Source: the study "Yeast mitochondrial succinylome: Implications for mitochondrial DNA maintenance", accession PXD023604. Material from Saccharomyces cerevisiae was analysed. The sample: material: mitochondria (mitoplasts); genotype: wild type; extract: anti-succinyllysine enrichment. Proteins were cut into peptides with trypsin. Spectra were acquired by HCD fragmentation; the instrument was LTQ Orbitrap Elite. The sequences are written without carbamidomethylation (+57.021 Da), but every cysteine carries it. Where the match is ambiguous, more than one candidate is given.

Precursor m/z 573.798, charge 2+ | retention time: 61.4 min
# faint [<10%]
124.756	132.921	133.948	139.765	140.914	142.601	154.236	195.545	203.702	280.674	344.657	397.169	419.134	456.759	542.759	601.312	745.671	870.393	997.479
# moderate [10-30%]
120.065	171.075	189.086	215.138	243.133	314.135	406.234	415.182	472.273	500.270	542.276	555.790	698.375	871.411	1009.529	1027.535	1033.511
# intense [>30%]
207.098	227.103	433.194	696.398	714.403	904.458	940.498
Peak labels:
y1: 120.065
y2: 207.098
y4: 433.194
y8: 904.458
y9: 1033.511
b2: 243.133
b4: 500.270
b5: 601.312
b6: 714.403
b7^2: 406.234
b8: 940.498
b9: 1027.535
y2-H2O: 189.086
y4-H2O: 415.182
b6-H2O: 696.398
b9-H2O: 1009.529
a2: 215.138
a4: 472.273
int PE: 227.103
int PES: 314.135
Possible sequences:
#1 IEKETLPEST, 0.99
Share of listed intensity explained: 74%
Backbone bonds with an ion: 8 of 9
Protein match: Mitochondrial acidic protein MAM33 (MAM33, P40513)
Protein positions: 63-72
Order taken from the database: K3-E4